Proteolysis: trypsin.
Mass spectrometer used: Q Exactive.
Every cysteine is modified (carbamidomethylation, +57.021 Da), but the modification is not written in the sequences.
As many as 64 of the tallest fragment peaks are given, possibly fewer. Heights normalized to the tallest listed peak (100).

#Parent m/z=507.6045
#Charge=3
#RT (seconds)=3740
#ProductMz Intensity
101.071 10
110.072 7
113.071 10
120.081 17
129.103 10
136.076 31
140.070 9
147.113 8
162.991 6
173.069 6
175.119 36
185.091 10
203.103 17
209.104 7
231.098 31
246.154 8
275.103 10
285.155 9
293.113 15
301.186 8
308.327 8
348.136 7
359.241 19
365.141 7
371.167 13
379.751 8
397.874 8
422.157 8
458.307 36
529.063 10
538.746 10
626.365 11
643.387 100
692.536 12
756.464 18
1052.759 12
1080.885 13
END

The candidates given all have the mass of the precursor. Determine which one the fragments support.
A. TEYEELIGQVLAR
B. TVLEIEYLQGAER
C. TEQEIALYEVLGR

A: TEYEELIGQVLAR.

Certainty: very strong, 99%
Annotated peaks:
175.119 y1
246.154 y2
359.241 y3
458.307 y4
643.387 y6
756.464 y7
231.098 b2
626.365 y6-NH3
203.103 a2
275.103 int(EY-H2O)
285.155 int(GQV)
293.113 int(EY)
422.157 int(EYE)
101.071 imm Q
136.076 imm Y